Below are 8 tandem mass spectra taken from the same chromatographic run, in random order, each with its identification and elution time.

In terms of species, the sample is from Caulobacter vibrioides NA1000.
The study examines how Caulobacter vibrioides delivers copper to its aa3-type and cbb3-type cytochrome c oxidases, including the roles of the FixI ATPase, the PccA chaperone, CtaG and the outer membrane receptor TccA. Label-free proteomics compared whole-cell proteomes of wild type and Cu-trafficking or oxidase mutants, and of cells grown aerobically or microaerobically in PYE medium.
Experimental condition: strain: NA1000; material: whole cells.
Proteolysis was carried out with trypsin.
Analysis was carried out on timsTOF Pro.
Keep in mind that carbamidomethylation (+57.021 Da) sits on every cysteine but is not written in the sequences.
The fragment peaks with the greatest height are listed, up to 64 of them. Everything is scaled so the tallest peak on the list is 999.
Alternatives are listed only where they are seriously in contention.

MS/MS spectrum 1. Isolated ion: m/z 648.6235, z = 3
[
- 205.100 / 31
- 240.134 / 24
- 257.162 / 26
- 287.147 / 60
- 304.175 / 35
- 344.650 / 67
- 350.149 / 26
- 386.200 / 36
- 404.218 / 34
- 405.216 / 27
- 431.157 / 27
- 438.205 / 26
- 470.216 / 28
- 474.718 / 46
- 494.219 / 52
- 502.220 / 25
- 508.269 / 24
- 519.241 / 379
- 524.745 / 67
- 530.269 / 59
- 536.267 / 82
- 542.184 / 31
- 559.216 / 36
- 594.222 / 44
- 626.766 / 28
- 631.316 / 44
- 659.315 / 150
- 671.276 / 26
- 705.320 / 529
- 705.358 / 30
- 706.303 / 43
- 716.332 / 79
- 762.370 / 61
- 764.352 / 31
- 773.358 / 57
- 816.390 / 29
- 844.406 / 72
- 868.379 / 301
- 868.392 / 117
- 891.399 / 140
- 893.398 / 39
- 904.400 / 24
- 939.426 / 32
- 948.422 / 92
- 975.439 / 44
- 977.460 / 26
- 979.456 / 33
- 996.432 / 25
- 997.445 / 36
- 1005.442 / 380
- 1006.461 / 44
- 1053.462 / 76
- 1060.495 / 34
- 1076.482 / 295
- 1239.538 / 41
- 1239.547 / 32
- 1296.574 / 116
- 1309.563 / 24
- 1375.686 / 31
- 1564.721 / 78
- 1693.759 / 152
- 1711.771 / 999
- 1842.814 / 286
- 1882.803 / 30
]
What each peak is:
- 404.218: y_3 +EQK
- 519.241: y_4 +D
- 705.320: y_5 +W
- 868.379: y_6 +Y
- 939.426: y_7 +A
- 470.216: y_7^2
- 996.432: y_8 +G
- 1053.462: y_9 +G
- 1564.721: y_13
- 1711.771: y_14 +F
- 1842.814: y_15 +M
- 536.267: b_4
- 762.370: b_6 +PE
- 891.399: b_7 +E
- 948.422: b_8 +G
- 474.718: b_8^2
- 1005.442: b_9 +G
- 1076.482: b_10 +A
- 1239.547: b_11 +Y
- 257.162: y_2-H2O
- 386.200: y_3-H2O
- 502.220: y_4-NH3
- 344.650: y_5-NH3^2
- 1693.759: y_14-H2O
- 494.219: b_9-H2O^2
- 205.100: a_2
- 508.269: a_4
- 304.175: int. FR
- 350.149: int. YW
- 431.157: int. WDE
- 530.269: int. FRPE
- 559.216: int. WDEQ
- 594.222: int. YWDE
ID: TMFRPEEGGAYWDEQK, confident
RT: 31.3 min

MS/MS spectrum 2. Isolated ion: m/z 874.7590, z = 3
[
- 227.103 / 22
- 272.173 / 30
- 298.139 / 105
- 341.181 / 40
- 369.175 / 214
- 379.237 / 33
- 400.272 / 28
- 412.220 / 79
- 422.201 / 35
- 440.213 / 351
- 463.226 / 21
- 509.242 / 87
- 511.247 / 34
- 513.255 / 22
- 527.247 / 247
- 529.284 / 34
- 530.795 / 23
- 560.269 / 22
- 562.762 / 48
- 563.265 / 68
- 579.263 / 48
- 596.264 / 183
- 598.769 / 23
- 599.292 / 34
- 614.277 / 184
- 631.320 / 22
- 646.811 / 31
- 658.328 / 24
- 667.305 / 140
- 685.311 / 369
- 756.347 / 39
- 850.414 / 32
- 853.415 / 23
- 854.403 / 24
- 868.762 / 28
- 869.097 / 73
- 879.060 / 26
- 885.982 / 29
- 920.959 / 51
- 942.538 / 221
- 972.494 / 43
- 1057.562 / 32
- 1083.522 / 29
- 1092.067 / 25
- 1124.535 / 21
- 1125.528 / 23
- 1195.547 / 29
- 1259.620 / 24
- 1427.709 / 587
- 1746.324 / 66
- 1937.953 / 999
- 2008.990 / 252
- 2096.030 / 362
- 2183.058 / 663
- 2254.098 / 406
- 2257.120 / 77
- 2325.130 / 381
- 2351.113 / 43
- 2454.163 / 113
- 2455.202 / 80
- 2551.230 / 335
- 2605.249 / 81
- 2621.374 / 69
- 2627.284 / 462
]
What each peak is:
- 272.173: y_2 +PR
- 400.272: y_3 +K
- 942.538: y_8
- 1057.562: y_9 +D
- 529.284: y_9^2
- 1259.620: y_11 +SD
- 1427.709: y_13 +PA
- 920.959: y_18^2
- 1937.953: y_19 +P
- 2008.990: y_20 +A
- 2096.030: y_21 +S
- 2183.058: y_22 +S
- 2254.098: y_23 +A
- 2325.130: y_24 +A
- 2454.163: y_25 +E
- 2551.230: y_26 +P
- 298.139: b_3 +APE
- 369.175: b_4 +A
- 440.213: b_5 +A
- 527.247: b_6 +S
- 614.277: b_7 +S
- 685.311: b_8 +A
- 853.415: b_10 +PA
- 1124.535: b_13 +AEA
- 1195.547: b_14 +A
- 2351.113: b_25
- 1083.522: y_22-NH3^2
- 422.201: b_5-H2O
- 509.242: b_6-H2O
- 596.264: b_7-H2O
- 667.305: b_8-H2O
- 341.181: a_4
- 412.220: a_5
- 868.762: parent-H2O^3
- 227.103: int. PE
- 511.247: int. PAAEAA
- 869.097: parent-H2O^3 M+1
ID: APEAASSAPAAEAAPASDDGEEVKKPR, confident
RT: 19.9 min

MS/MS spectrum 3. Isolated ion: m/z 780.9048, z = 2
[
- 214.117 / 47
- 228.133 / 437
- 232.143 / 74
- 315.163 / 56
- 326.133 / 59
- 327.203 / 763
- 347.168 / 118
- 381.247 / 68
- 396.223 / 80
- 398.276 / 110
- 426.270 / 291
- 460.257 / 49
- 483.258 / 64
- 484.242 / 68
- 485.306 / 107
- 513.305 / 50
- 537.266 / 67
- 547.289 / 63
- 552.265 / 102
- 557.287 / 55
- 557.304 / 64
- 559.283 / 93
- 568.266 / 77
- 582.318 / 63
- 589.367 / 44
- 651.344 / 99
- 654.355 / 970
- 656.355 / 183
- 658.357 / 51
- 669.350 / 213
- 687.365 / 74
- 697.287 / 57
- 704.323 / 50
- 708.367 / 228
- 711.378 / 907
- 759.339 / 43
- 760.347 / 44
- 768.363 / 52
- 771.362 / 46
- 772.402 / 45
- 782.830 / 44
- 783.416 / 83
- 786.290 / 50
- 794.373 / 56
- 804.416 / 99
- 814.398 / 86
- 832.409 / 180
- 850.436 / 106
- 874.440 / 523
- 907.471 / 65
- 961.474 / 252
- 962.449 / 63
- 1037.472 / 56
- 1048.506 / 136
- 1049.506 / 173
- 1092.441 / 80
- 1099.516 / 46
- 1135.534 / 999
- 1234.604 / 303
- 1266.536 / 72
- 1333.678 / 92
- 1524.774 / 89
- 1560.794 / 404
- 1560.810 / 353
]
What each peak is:
- 232.143: y_2 +GR
- 347.168: y_3 +D
- 460.257: y_4 +I
- 557.304: y_5 +P
- 654.355: y_6 +P
- 711.378: y_7 +G
- 874.440: y_8 +Y
- 961.474: y_9 +S
- 1048.506: y_10 +S
- 1135.534: y_11 +S
- 568.266: y_11^2
- 1234.604: y_12 +V
- 1333.678: y_13 +V
- 228.133: b_2 +IN
- 327.203: b_3 +V
- 426.270: b_4 +V
- 513.305: b_5 +S
- 687.365: b_7 +SS
- 850.436: b_8 +Y
- 582.318: b_6-H2O
- 669.350: b_7-H2O
- 832.409: b_8-H2O
- 398.276: a_4
- 485.306: a_5
- 772.402: parent-NH3^2
- 1560.794: parent
- 214.117: int. NV
- 1049.506: y_10 M+1
ID: INVVSSSYGPPIDGR, confident
RT: 33.2 min

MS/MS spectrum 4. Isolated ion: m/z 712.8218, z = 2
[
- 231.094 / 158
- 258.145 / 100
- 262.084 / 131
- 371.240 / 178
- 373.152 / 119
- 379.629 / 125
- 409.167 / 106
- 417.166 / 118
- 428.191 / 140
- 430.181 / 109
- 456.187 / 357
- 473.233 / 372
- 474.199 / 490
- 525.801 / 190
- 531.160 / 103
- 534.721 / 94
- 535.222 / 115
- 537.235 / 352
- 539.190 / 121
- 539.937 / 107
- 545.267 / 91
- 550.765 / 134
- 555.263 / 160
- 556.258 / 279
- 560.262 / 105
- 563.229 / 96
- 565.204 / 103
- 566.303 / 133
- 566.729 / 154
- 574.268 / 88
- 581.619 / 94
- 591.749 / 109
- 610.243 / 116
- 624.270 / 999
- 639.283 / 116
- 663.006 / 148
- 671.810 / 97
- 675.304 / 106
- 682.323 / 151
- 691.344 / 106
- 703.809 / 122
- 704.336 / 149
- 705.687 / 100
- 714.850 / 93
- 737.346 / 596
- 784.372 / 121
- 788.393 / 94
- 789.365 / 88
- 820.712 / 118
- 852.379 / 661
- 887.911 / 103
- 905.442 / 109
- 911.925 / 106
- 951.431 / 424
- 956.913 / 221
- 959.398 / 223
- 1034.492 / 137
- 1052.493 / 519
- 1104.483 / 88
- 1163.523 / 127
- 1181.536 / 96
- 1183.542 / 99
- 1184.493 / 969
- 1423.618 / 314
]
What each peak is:
- 537.235: y_5
- 624.270: y_6 +S
- 737.346: y_7 +L
- 852.379: y_8 +D
- 1052.493: y_10 +TV
- 1181.536: y_11 +E
- 373.152: b_3 +GWE
- 474.199: b_4 +T
- 258.145: y_2-H2O
- 473.233: y_5-CH4SO
- 1034.492: y_10-H2O
- 1163.523: y_11-H2O
- 675.304: y_12-H2O^2
- 456.187: b_4-H2O
- 555.263: b_5-H2O
- 703.809: parent-H2O^2
- 262.084: int. GGM[+15.9949]
ID: GWETVDLSGGM[+15.9949]EK, confident
RT: 32.0 min

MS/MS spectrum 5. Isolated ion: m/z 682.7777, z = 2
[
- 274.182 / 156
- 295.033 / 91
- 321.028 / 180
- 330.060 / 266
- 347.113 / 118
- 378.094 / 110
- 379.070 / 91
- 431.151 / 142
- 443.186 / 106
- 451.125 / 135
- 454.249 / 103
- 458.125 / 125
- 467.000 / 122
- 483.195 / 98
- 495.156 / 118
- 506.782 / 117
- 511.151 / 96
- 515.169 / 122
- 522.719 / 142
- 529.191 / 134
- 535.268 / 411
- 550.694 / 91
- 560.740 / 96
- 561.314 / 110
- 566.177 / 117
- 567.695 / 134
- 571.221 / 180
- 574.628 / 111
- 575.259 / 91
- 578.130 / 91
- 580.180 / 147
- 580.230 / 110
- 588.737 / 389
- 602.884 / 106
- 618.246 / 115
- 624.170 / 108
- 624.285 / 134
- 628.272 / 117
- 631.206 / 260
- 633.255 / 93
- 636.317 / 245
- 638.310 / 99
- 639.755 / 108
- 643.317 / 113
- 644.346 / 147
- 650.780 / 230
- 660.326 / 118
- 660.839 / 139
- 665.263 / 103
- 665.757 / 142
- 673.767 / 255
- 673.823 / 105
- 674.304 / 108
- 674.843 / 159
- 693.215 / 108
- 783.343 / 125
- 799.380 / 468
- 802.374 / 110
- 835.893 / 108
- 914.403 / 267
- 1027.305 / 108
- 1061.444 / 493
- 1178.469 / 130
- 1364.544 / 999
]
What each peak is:
- 274.182: y_2 +VR
- 535.268: y_4 +CT
- 636.317: y_5 +T
- 799.380: y_6 +Y
- 914.403: y_7 +D
- 1061.444: y_8 +M[+15.9949]
- 588.737: y_9^2 +D
- 566.177: b_5
- 522.719: y_8-NH3^2
- 580.230: y_9-NH3^2
- 650.780: parent-CH4SO^2
- 673.767: parent-H2O^2
- 1364.544: parent
ID: STDM[+15.9949]DYTCTVR, confident
RT: 19.2 min

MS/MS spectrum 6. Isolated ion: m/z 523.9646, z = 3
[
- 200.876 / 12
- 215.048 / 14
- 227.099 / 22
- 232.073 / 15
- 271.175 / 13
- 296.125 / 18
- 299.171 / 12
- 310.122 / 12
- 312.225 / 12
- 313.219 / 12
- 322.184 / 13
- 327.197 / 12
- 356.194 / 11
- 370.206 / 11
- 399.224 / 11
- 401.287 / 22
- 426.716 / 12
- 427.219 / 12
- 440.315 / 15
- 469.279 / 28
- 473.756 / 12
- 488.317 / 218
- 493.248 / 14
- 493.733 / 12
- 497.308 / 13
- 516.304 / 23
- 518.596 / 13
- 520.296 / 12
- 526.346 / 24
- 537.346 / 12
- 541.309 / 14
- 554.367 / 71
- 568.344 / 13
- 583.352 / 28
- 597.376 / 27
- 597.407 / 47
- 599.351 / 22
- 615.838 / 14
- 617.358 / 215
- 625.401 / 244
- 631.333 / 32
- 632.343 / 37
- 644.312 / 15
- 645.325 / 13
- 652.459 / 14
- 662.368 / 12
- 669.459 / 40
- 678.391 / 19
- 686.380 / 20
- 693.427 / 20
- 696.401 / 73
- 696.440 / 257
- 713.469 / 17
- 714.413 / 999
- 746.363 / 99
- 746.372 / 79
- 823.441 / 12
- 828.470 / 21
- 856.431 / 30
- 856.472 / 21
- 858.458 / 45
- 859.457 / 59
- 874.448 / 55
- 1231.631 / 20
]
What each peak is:
- 401.287: y_3 +IIR
- 488.317: y_4 +S
- 617.358: y_5 +E
- 714.413: y_6 +P
- 874.448: y_7 +C
- 440.315: b_4
- 554.367: b_6 +GG
- 625.401: b_7 +A
- 696.440: b_8 +A
- 856.472: b_9 +C
- 271.175: y_2-NH3
- 599.351: y_5-H2O
- 696.401: y_6-H2O
- 856.431: y_7-H2O
- 537.346: b_6-NH3
- 597.407: a_7
- 828.470: a_9
- 232.073: int. AC
- 299.171: int. IGGA
- 312.225: int. VVI
- 427.219: int. PESI
ID: KVVIGGAACPESIIR, confident
RT: 32.5 min

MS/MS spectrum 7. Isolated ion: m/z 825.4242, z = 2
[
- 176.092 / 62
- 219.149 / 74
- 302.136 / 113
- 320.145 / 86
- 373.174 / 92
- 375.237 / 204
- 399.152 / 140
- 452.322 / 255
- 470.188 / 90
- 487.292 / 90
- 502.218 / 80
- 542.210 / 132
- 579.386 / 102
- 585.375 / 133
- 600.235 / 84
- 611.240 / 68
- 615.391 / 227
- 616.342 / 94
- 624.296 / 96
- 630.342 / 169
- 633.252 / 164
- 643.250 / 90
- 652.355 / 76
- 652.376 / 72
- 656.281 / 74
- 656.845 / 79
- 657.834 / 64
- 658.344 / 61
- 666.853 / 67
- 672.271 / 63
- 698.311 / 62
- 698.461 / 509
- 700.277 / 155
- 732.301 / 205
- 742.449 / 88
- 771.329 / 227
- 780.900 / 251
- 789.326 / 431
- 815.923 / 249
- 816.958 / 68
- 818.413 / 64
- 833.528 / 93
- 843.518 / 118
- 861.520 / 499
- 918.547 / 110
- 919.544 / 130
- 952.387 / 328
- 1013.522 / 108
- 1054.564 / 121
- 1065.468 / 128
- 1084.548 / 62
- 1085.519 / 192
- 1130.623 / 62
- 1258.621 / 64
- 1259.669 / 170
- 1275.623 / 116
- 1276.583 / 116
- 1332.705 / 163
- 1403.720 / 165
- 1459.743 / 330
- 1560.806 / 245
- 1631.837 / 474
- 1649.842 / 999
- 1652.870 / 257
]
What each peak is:
- 320.145: y_3 +ETA
- 732.301: y_7
- 789.326: y_8 +G
- 952.387: y_9 +Y
- 1065.468: y_10 +L
- 1275.623: y_12 +PL
- 1403.720: y_13 +K
- 375.237: b_3 +FVK
- 585.375: b_5 +PL
- 698.461: b_6 +L
- 861.520: b_7 +Y
- 918.547: b_8 +G
- 1130.623: b_10 +PD
- 1259.669: b_11 +E
- 630.342: b_11^2
- 1459.743: b_13 +AE
- 1560.806: b_14 +T
- 780.900: b_14^2
- 302.136: y_3-H2O
- 373.174: y_4-H2O
- 502.218: y_5-H2O
- 771.329: y_8-H2O
- 843.518: b_7-H2O
- 656.845: b_12-H2O^2
- 219.149: a_2
- 833.528: a_7
- 1649.842: parent
- 399.152: int. GPDE
- 452.322: int. KPLL
- 487.292: int. PLLY
- 542.210: int. PDEAE
ID: FVKPLLYGPDEAETA, confident
RT: 36.7 min

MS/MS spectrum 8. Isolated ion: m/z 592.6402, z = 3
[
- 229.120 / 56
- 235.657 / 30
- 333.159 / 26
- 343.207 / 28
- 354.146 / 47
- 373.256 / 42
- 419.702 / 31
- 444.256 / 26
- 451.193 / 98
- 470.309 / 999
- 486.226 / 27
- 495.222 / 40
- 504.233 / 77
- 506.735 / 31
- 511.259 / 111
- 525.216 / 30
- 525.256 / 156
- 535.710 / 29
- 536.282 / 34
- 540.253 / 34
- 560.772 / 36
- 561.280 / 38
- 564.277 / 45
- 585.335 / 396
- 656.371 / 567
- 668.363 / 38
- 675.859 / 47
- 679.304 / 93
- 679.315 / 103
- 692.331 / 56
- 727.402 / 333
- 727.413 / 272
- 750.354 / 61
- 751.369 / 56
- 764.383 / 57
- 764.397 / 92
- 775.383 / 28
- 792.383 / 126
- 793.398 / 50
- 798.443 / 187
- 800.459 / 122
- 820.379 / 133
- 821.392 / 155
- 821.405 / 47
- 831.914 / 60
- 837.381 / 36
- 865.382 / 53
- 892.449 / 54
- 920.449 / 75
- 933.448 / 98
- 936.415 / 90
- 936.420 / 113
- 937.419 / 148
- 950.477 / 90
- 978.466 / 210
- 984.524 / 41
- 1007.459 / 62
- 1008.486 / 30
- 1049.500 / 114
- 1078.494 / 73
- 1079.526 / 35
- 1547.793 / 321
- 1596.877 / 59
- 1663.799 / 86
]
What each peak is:
- 373.256: y_3 +VVR
- 470.309: y_4 +P
- 235.657: y_4^2
- 585.335: y_5 +D
- 656.371: y_6 +A
- 727.413: y_7 +A
- 798.443: y_8 +A
- 984.524: y_9 +W
- 1547.793: y_14
- 831.914: y_15^2 +D
- 229.120: b_2 +ID
- 564.277: b_5 +PTH
- 679.304: b_6 +D
- 792.383: b_7 +L
- 978.466: b_8 +W
- 1049.500: b_9 +A
- 525.256: b_9^2
- 560.772: b_10^2 +A
- 536.282: a_5
- 764.397: a_7
- 950.477: a_8
- 451.193: int. DPTH
- 750.354: int. PTHDLW
ID: IDPTHDLWAAADPVVR, confident
RT: 39.3 min